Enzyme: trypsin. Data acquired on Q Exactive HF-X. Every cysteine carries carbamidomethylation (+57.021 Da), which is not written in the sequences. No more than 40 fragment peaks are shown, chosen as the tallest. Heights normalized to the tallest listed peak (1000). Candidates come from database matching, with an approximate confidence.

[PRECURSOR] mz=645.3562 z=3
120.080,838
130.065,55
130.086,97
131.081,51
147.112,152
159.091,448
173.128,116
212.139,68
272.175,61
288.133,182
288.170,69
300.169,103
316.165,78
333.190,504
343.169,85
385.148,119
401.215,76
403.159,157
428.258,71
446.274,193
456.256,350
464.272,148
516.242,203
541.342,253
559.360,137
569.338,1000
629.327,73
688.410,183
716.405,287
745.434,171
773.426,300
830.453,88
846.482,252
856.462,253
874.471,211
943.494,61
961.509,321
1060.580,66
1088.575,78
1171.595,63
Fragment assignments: no ion series assigned
Top candidate: none found